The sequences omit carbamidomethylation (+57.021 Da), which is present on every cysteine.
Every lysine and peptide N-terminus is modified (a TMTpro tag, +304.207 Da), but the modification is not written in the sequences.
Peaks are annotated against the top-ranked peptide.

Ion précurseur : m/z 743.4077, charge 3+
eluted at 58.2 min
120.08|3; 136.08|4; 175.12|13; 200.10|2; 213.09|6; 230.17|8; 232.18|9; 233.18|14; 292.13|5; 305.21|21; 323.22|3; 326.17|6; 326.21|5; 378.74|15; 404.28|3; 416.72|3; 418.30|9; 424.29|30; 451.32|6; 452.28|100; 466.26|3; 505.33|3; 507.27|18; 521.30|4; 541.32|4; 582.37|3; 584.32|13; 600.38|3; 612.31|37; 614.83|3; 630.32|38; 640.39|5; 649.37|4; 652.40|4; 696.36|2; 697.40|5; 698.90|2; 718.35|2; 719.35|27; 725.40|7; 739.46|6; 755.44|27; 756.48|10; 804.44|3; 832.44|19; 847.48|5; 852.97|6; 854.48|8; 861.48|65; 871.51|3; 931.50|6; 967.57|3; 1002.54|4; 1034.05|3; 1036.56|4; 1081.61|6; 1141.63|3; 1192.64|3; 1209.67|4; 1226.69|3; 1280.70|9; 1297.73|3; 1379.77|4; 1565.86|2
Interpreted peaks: y(1) +R at 175.12, y(6) at 756.48, y(6)++ at 378.74, y(7) +D at 871.51, y(10) +QNI at 1226.69, y(11) +A at 1297.73, y(11)++ at 649.37, y(12)++ +V at 698.90, y(13)++ +L at 755.44, y(15)++ +PD at 861.48, b(2) +SD at 507.27, b(4) +PD at 719.35, b(5) +L at 832.44, b(6) +V at 931.50, b(7) +A at 1002.54, y(4)-NH3 at 541.32, y(5)-NH3 at 640.39, y(6)-NH3 at 739.46, y(7)-NH3 at 854.48, y(8)-NH3 at 967.57, y(9)-NH3 at 1081.61, y(10)-NH3 at 1209.67, y(11)-NH3 at 1280.70, y(12)-NH3 at 1379.77, y(14)-NH3++ at 804.44, y(15)-NH3++ at 852.97, internal AQ at 200.10, internal DP at 213.09, internal PDL at 326.17, tag ion at 305.21
Ranking:
* SDPDLVAQNIDVVLNRR [fairly high, 90%]
PTMs: only the fixed ones | Elemental formula: C89[13C]7H163N27[15N]2O31 | Mass error: -10.4 ppm | Bond coverage: 8 of 16 | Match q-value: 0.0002 | Organism: Homo sapiens | Observed mass: 2227.201 Da | Order taken from the database: S1-D2, P3-D4, Q8-I10, V12-R16

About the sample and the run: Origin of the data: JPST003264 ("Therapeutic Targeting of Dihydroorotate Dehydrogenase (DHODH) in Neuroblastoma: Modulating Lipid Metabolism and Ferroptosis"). The specimen is from Homo sapiens. The study tests whether the multi-kinase inhibitor Regorafenib acts through DHODH inhibition in neuroblastoma. Proteomes of SK-N-BE(2)C cells treated with Regorafenib or DMSO were compared with DHODH shRNA knockdown and LacZ control cells, three biological replicates each. All samples were multiplexed in one TMTpro 18-plex set and fractionated. Sample conditions: strain: SK-N-BE(2)C; material: cells; medium: DMEM with 10% fetal bovine serum; mixed conditions: Regorafenib vs DMSO vehicle, DHODH shRNA knockdown vs LacZ control; fraction: fraction 7. Digestion protease: trypsin. The instrument was Orbitrap Fusion Lumos, and the fragmentation method was HCD.